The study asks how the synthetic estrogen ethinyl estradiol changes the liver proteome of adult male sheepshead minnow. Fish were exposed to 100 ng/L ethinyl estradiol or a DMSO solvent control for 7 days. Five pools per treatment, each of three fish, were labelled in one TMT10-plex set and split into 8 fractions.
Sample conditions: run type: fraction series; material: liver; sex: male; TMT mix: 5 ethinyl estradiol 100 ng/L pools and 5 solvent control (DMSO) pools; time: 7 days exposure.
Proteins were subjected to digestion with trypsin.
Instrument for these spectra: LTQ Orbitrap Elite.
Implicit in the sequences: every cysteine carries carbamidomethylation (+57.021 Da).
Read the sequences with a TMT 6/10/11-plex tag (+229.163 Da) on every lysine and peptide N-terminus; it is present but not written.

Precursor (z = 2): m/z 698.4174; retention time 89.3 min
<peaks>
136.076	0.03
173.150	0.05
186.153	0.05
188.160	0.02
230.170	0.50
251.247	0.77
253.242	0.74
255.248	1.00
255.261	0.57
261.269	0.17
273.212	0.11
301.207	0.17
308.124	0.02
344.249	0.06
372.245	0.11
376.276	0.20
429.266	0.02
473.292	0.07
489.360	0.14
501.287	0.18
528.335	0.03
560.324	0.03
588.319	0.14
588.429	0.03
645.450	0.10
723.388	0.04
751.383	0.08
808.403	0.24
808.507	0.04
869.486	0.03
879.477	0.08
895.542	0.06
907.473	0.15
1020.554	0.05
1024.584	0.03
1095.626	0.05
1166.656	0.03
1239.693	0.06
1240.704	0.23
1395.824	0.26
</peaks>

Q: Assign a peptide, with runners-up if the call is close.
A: AAESYGVIK
Match confidence: 99%

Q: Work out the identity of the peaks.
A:
230.170	intact tag
1395.824	prec
808.403	b6
376.276	y1
501.287	b3
301.207	b1
907.473	b7
588.319	b4
489.360	y2
273.212	a1
372.245	b2
645.450	y4
879.477	a7
751.383	b5
473.292	a3
895.542	y6
344.249	a2
1020.554	b8
1095.626	y8
723.388	a5
808.507	y5
588.429	y3
1024.584	y7
560.324	a4
136.076	immonium Y
308.124	internal-SYG